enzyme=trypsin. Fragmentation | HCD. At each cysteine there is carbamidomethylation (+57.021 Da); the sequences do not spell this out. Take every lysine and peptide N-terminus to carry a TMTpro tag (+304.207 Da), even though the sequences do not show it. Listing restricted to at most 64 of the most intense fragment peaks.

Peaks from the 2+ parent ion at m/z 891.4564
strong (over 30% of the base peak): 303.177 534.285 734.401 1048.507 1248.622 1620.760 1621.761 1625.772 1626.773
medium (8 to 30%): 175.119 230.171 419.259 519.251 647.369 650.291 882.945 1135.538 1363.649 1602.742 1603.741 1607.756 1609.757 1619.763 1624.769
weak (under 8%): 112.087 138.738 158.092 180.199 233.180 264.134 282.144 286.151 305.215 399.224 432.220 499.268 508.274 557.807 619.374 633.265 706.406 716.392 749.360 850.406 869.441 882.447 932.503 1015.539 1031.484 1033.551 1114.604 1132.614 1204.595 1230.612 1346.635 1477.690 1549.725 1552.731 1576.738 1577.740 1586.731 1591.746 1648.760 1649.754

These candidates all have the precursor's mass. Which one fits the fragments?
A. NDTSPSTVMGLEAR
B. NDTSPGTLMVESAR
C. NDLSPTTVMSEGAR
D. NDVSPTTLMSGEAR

C
b and y ion matches: 5 for A, 5 for B, 18 for C and 9 for D.

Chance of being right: 99%
Peaks accounted for:
mz,ion
1248.622,y12
534.285,b2
1048.507,y10
734.401,b4
303.177,y3
1135.538,y11
175.119,y1
647.369,b3
1363.649,y13
419.259,b1
882.945,prec-NH3(2+)
519.251,y5
650.291,y6
1015.539,b7-H2O
882.447,prec-H2O(2+)
158.092,y1-NH3
850.406,y8
749.360,y7
286.151,y3-NH3
1033.551,b7
706.406,a4
1031.484,y10-NH3
716.392,b4-H2O
1132.614,b8
1230.612,y12-H2O
305.215,intact tag
633.265,y6-NH3
932.503,b6
432.220,y4
619.374,a3
399.224,internal LSPT
1346.635,y13-NH3
1114.604,b8-H2O
112.087,R-NH3 immonium